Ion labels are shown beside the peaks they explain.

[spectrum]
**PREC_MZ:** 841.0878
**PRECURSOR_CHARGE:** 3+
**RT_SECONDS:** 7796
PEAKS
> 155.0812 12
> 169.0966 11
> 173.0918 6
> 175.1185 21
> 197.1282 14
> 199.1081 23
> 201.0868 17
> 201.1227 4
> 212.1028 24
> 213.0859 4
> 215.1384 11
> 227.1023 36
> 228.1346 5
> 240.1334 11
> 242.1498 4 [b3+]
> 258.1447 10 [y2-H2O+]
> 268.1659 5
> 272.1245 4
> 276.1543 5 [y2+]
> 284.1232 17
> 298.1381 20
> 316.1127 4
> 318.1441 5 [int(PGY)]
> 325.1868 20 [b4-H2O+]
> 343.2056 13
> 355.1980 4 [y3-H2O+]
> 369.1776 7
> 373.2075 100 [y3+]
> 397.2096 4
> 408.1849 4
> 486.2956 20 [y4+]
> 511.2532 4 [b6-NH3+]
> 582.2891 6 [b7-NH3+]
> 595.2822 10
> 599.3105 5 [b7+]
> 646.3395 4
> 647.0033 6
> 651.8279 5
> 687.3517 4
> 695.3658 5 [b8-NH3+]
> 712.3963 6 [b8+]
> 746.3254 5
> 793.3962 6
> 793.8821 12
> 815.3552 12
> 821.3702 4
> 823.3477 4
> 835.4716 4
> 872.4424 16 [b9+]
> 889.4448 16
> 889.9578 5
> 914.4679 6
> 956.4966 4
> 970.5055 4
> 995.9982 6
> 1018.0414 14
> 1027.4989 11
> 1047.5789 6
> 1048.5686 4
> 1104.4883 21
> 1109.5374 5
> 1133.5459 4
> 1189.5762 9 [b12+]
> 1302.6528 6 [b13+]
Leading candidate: AGITANAIC[Carbamidomethyl]PGYIATEMVMAIPEK - 90%
Chemical formula: C110H181N27O34S3; Calculated monoisotopic mass: 2520.2426 Da; Mass error: -0.4 ppm; Share of listed intensity explained: 33%; Cleavages seen: 9 of 23; Protein's organism: Ruegeria pomeroyi

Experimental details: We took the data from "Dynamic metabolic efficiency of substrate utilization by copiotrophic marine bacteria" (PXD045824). Organisms in this study: Alteromonas macleodii and Ruegeria pomeroyi DSS-3. Sample conditions: strain: DSS-3; material: cells; medium: acetate. Cleaved with trypsin. Which instrument? Orbitrap Fusion.